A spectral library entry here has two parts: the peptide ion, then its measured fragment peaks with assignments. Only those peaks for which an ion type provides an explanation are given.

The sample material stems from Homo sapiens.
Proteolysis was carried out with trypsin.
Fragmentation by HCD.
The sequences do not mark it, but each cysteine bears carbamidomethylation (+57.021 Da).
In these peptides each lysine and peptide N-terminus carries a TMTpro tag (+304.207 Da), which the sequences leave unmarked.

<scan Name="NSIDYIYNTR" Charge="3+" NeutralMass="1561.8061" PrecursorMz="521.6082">
<mass_to_charge>112.087 136.075 158.092 175.119 198.087 216.098 249.159 251.102 258.156 259.140 276.166 277.154 278.113 279.097 305.215 373.182 379.157 390.208 391.263 392.180 419.258 478.294 488.278 506.289 535.262 536.246 553.271 591.380 602.350 619.373 666.354 734.399 829.417 869.469 897.462 944.444</mass_to_charge>
<ab>3 100 5 19 3 3 10 19 2 9 6 3 5 9 10 8 2 14 2 4 36 17 18 84 2 6 73 6 2 9 27 69 21 5 10 32</ab>
<label>"imm. R-NH3" "imm. Y" "y1-NH3" "y1" "NT-H2O internal" "NT internal" "YI-CO internal" "DY-CO internal" "y2-H2O" "y2-NH3" "y2" "YI internal" "YN internal" "DY internal" "cleaved tag" "y3-NH3" "YNT internal" "y3" "a1" "IDY internal" "b1" "a2" "b2-H2O" "b2" "y4-H2O" "y4-NH3" "y4" "a3" "b3-NH3" "b3" "y5" "b4" "y6" "a5" "b5" "y7"</label>
</scan>
Confidence: 99%

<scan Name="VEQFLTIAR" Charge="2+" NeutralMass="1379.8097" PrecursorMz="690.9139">
<mass_to_charge>112.087 120.081 158.092 175.119 229.130 246.156 305.216 359.240 376.290 387.166 404.284 405.176 442.276 460.288 533.327 573.372 661.385 720.441 780.462 808.455 831.475 848.500 921.540 977.540 1004.578 1022.590</mass_to_charge>
<ab>12 56 19 100 19 13 26 10 16 7 29 8 10 12 22 9 56 14 10 56 7 45 22 36 19 19</ab>
<label>"imm. R-NH3" "imm. F" "y1-NH3" "y1" "y2-NH3" "y2" "cleaved tag" "y3" "a1" "EQF-H2O internal" "b1" "EQF internal" "y4-H2O" "y4" "b2" "y5" "b3" "y6" "a4" "b4" "y7-NH3" "y7" "b5" "y8" "b6-H2O" "b6"</label>
</scan>
Confidence: 99%

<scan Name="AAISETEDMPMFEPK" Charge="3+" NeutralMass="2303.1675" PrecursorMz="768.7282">
<mass_to_charge>120.081 274.689 305.215 376.254 447.286 451.321 548.373 560.373 647.408 659.401 677.409 776.447 824.475 1121.563 1122.564</mass_to_charge>
<ab>100 7 39 10 21 48 91 39 12 10 10 23 8 28 29</ab>
<label>"imm. F" "y2++" "cleaved tag" "b1" "b2" "y1" "y2" "b3" "b4" "y3-H2O" "y3" "b5" "y4" "b8" "b8 isotope"</label>
</scan>
Confidence: 99%